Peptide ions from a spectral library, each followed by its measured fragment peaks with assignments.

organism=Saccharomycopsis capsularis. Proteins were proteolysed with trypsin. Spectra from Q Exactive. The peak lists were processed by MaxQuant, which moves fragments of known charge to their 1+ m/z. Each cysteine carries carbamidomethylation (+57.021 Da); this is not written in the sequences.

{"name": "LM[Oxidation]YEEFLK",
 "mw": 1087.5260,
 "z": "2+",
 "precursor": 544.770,
 "x": [110.072, 120.081, 129.102, 130.086, 136.076, 147.112, 169.133, 175.119, 180.102, 183.112, 183.149, 187.071, 197.128, 201.123, 227.103, 228.134, 233.164, 244.099, 251.150, 259.091, 260.196, 261.126, 261.156, 265.118, 285.101, 293.114, 330.263, 407.263, 422.156, 456.234, 502.221, 510.732, 536.309, 599.374, 665.346, 765.339, 828.410, 911.446, 975.450, 1024.533],
 "rel_int": [9, 39, 31, 22, 26, 35, 14, 6, 100, 5, 11, 4, 21, 5, 7, 6, 7, 6, 4, 6, 13, 16, 5, 6, 6, 17, 14, 10, 21, 5, 5, 6, 12, 5, 7, 6, 38, 8, 7, 5],
 "annotation": ["", "imm. F", "y1-H2O", "y1-NH3", "imm. Y", "y1", "", "", "", "", "", "", "b2-CH4SO", "", "", "", "", "", "", "", "y2", "b2", "", "", "", "", "", "y3", "int. YEE", "", "", "", "y4", "", "y5", "b6-CH4SO", "y6", "y7-CH4SO", "y7", ""]}
Match confidence: 0.99

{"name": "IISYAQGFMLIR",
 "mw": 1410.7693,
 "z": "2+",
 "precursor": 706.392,
 "x": [101.071, 110.071, 120.080, 129.101, 130.086, 136.075, 143.116, 147.112, 159.091, 175.118, 187.143, 199.179, 200.102, 201.123, 202.107, 207.111, 215.138, 223.107, 227.174, 244.164, 244.980, 249.158, 251.101, 288.202, 296.194, 314.207, 343.030, 361.040, 377.058, 532.323, 592.392, 627.309, 679.387, 736.411, 847.430, 864.472, 935.508, 936.498, 1098.559, 1185.601],
 "rel_int": [6, 11, 24, 10, 6, 28, 3, 12, 4, 20, 12, 100, 4, 11, 4, 3, 5, 18, 35, 5, 5, 6, 13, 5, 9, 6, 6, 7, 4, 3, 5, 4, 4, 34, 4, 21, 24, 9, 7, 61],
 "annotation": ["imm. Q", "", "imm. F", "", "", "imm. Y", "", "", "", "y1", "", "a2", "int. AQ", "int. IS", "", "", "", "int. SY-CO", "b2", "", "", "", "int. SY", "y2", "b3-H2O", "b3", "", "", "", "y4", "", "", "y5", "y6", "", "y7", "y8", "", "y9", "y10"]}
Match confidence: 0.99

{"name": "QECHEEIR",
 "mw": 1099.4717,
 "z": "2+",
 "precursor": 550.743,
 "x": [101.071, 110.071, 129.065, 129.102, 133.043, 147.113, 158.092, 167.056, 175.119, 195.076, 212.103, 213.087, 215.139, 225.042, 230.113, 239.094, 240.097, 241.081, 267.109, 288.202, 298.096, 400.126, 403.204, 413.679, 414.176, 417.244, 422.191, 477.707, 510.174, 533.222, 538.170, 541.737, 546.287, 667.209, 683.344, 795.268, 796.250, 843.378, 844.369, 1083.454],
 "rel_int": [6, 42, 5, 16, 22, 6, 10, 5, 48, 9, 23, 5, 4, 7, 6, 20, 23, 8, 6, 73, 7, 5, 7, 5, 5, 14, 12, 7, 11, 7, 10, 46, 32, 11, 51, 15, 16, 25, 6, 100],
 "annotation": ["a1", "imm. H", "", "", "imm. C(cam)", "", "y1-NH3", "", "y1", "", "", "", "", "", "a2", "", "b2-H2O", "b2-NH3", "int. HE", "y2", "int. CH", "b3-H2O", "", "y6-NH3 2+", "", "y3", "y6 2+", "y7-H2O 2+", "", "", "b4-NH3", "parent-H2O 2+", "y4", "b5-NH3", "y5", "b6-H2O", "b6-NH3", "y6", "", ""]}
Match confidence: 0.99

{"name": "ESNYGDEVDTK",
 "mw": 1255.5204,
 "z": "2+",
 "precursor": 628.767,
 "x": [102.055, 110.071, 120.080, 129.102, 130.086, 136.075, 147.112, 171.076, 189.086, 199.071, 202.081, 217.081, 218.149, 235.143, 237.123, 243.094, 247.106, 248.159, 250.117, 265.117, 278.113, 295.102, 302.095, 313.114, 330.124, 363.186, 365.217, 394.174, 412.185, 427.178, 462.252, 466.263, 476.177, 483.221, 577.282, 611.311, 706.322, 763.342, 827.355, 926.397],
 "rel_int": [16, 10, 39, 53, 27, 100, 50, 19, 12, 27, 11, 9, 46, 19, 11, 9, 24, 77, 17, 12, 9, 22, 11, 40, 17, 23, 40, 48, 13, 28, 18, 10, 9, 11, 23, 11, 8, 91, 16, 9],
 "annotation": ["a1", "", "", "y1-H2O", "y1-NH3", "imm. Y", "y1", "", "a2", "b2-H2O", "int. SN", "b2", "", "", "", "", "", "y2", "int. NY-CO", "", "int. NY", "", "int. GDE", "b3-H2O", "", "y3", "", "", "", "", "y4", "", "b4-H2O", "", "", "", "y6", "y7", "", "y8"]}
Match confidence: 0.99

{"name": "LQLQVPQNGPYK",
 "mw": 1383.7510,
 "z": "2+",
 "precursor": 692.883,
 "x": [101.071, 110.071, 120.081, 129.065, 129.102, 130.085, 131.117, 136.075, 147.112, 159.091, 173.128, 175.118, 183.112, 197.128, 199.143, 207.112, 208.096, 214.154, 225.122, 226.119, 228.133, 242.149, 341.216, 353.180, 355.232, 370.206, 407.225, 464.247, 483.290, 561.260, 572.277, 578.292, 785.379, 786.377, 803.398, 902.467, 1013.499, 1030.519, 1143.608, 1385.670],
 "rel_int": [6, 11, 6, 3, 9, 3, 35, 9, 5, 3, 4, 6, 4, 5, 3, 3, 5, 5, 21, 4, 4, 100, 10, 9, 8, 5, 5, 9, 3, 3, 6, 12, 3, 11, 84, 14, 11, 7, 12, 30],
 "annotation": ["imm. Q", "", "", "", "y1-H2O", "y1-NH3", "", "imm. Y", "y1", "", "", "", "", "int. VP", "", "", "", "a2", "b2-NH3", "int. PQ", "int. QV", "b2", "int. LQV", "", "b3", "int. QLQ", "y3", "y4", "b4", "y5-NH3", "", "y5", "", "y7-NH3", "y7", "y8", "y9-NH3", "y9", "y10", ""]}
Match confidence: 0.99